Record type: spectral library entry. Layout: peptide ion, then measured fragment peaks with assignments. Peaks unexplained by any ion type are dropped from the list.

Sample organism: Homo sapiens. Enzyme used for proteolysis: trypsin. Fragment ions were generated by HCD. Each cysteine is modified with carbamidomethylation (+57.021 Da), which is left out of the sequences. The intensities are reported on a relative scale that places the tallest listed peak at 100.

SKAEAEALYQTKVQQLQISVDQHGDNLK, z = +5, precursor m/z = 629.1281
136.076 (100)[Y immonium] 687.330 (56)[b7] 800.415 (42)[b8] 556.770 (38)[y10^2] 613.312 (37)[y11^2] 129.102 (34)[y1-H2O]
1112.531 (32)[y10] 101.071 (27)[Q immonium] 668.829 (27)[y12-NH3^2] 926.431 (21)[y8] 147.113 (16)[y1] 546.288 (16)[y5]
242.150 (15)[internal QL] 781.406 (15)[y20^3] 683.346 (15)[y6] 616.294 (14)[b6] 1225.615 (13)[y11] 684.363 (13)[y18^3]
668.336 (13)[y12-H2O^2] 292.129 (12)[internal YQ] 677.340 (12)[y12^2] 838.938 (11)[b15^2+i] 201.087 (10)[internal AE] 214.155 (10)[internal QL-CO]
733.883 (10)[y13^2] 513.253 (10)[y9^2] 216.134 (9)[b2] 487.250 (9)[b5] 397.694 (9)[y7-NH3^2] 774.407 (9)[b14^2]
838.436 (8)[b15^2] 130.086 (8)[y1-NH3] 963.482 (8)[b9] 272.124 (8)[internal AEA]
Reliability: confident, 99%